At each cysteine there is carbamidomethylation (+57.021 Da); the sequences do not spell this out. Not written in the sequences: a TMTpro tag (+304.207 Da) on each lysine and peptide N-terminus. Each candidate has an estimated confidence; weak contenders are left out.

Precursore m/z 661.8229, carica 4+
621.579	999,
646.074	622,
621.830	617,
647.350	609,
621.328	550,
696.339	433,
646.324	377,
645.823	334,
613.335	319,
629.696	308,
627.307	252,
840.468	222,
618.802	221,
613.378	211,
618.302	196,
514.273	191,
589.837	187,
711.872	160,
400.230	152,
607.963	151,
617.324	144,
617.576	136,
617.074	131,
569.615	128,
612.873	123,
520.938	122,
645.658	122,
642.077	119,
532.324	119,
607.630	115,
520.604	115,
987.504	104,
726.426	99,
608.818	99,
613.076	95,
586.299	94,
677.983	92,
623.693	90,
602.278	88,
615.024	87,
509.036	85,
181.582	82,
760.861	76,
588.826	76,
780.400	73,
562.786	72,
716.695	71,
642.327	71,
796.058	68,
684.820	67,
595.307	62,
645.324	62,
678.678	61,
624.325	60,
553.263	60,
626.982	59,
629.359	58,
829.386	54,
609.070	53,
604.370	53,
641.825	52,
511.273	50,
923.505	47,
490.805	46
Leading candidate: KNET(ph)DDEHM(ox)NIVNPQR
Reliability: 99%
Close rivals: none found
Modified residues: phosphorylation on T4 and oxidation on M9 | Precursor error: +0.6 ppm | Cleavages seen: 10 of 15 | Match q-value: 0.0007 | Observed mass: 2643.262 Da
Annotation:
400.230 y3
490.805 b3^2
514.273 y4
532.324 b4-H3PO4^2
553.263 b8^3
562.786 y9^2
589.837 b5-H3PO4^2
595.307 y10-CH4SO^2
602.278 b9^3
618.302 y10-H2O^2
618.802 y10-H2O^2 13C
627.307 y10^2
645.823 p-CH4SO^4
646.074 p-CH4SO^4 13C
646.324 p-CH4SO^4 13C2
647.350 b6-H3PO4^2
677.983 b11^3
684.820 y11^2
696.339 b6^2
711.872 b7-H3PO4^2
726.426 y6
760.861 b7^2
780.400 b8-H3PO4^2
829.386 b8^2
840.468 y7
923.505 y8-CH4SO
987.504 y8

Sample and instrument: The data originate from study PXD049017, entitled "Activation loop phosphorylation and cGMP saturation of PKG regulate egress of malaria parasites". Species: Plasmodium falciparum 3D7. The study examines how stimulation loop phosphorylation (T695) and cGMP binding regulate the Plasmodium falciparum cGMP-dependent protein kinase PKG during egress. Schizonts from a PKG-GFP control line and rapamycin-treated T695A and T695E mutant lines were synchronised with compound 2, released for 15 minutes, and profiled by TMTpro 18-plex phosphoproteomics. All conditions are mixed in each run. Digestion enzyme: trypsin. Fragmentation: CID; instrument: Orbitrap Eclipse.